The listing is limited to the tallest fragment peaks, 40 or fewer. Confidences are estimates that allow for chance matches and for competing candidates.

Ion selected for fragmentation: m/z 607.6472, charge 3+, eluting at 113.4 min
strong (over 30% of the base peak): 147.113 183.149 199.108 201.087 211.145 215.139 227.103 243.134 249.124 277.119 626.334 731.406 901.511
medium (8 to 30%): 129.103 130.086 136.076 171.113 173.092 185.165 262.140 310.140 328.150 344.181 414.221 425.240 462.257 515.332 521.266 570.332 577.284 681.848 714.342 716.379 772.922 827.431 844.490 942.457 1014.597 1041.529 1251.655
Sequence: IETPEPLVDIHDTVDK [very high, 99%]
Mass error: -0.3 ppm; Share of listed intensity explained: 64%; Bond coverage: 11 of 15; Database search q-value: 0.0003; Protein: Reticulon-like protein (ret-1, G5EDI2); Residues: 2924-2939; Species: Caenorhabditis elegans; Order not fixed by the main ion series: I1-E2, P4-E5, P6-L7, T13-V14
Matched peaks: 147.113 y1 | 262.140 y2 | 462.257 y4 | 577.284 y5 | 714.342 y6 | 827.431 y7 | 414.221 y7 2+ | 942.457 y8 | 1041.529 y9 | 521.266 y9 2+ | 1251.655 y11 | 626.334 y11 2+ | 243.134 b2 | 344.181 b3 | 129.103 y1-H2O | 130.086 y1-NH3 | 681.848 y12-H2O 2+ | 215.139 a2 | 171.113 internal TP-CO | 183.149 internal PL-CO | 199.108 internal TP | 211.145 internal PL | 227.103 internal PE | 310.140 internal ETP-H2O | 328.150 internal ETP | 425.240 internal PLVD

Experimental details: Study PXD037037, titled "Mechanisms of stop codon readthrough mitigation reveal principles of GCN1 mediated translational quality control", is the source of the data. Species listed for the study: Caenorhabditis elegans and Homo sapiens. The sample was digested using trypsin. Acquisition details: instrument Q Exactive HF, fragmentation HCD.